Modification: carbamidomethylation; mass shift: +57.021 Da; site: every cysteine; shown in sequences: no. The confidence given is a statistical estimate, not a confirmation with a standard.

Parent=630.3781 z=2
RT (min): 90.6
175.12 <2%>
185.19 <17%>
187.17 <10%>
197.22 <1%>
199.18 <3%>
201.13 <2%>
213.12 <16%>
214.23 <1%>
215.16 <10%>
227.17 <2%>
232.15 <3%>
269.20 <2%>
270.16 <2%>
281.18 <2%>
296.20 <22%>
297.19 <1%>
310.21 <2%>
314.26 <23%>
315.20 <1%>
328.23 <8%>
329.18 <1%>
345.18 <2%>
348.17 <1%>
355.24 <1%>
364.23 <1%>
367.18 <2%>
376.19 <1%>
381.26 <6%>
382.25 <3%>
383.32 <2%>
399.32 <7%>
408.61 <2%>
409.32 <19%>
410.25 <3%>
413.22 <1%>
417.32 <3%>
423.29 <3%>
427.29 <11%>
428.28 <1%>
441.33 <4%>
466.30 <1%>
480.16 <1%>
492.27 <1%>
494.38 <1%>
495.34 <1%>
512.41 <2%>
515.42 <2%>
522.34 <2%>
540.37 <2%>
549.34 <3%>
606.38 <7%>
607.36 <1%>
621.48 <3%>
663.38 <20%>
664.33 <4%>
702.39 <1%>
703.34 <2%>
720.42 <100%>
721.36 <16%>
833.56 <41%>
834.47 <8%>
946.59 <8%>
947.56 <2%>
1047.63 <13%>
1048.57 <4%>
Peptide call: LVTLIGGGGFLGR, 99%
Formula: C58H98N16O15; Calculated monoisotopic mass: 1258.7398 Da; Precursor error: +1.5 ppm; Matched intensity: 84%; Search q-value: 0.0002; Neutral mass: 1258.742 Da; Order taken from the database: L1-V2, G9-L11, G12-R13
Ions assigned: y2 (232.15) | y5 (549.34) | y6 (606.38) | y7 (663.38) | y8 (720.42) | y9 (833.56) | y9(2+) (417.32) | y10 (946.59) | y11 (1047.63) | b2 (213.12) | b3 (314.26) | b4 (427.29) | y2-17 (215.16) | y3-17 (328.23) | y8-17 (703.34) | b3-18 (296.20) | b4-18 (409.32) | b5-18 (522.34) | a2 (185.19) | a4 (399.32) | a5 (512.41) | prec-18(2+) (621.48) | b4-18 iso1 (410.25) | b4 iso1 (428.28) | y6 iso1 (607.36) | y7 iso1 (664.33) | y8 iso1 (721.36) | y9 iso1 (834.47) | y10 iso1 (947.56) | y11 iso1 (1048.57)

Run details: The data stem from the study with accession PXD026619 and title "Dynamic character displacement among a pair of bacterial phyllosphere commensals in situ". The study covers Rhizobium sp. Leaf68 and Sphingomonas sp. Leaf257. Enzyme used for proteolysis: trypsin. Instrument and fragmentation method: Orbitrap Fusion, HCD. Fragment tolerance: 0.5 m/z.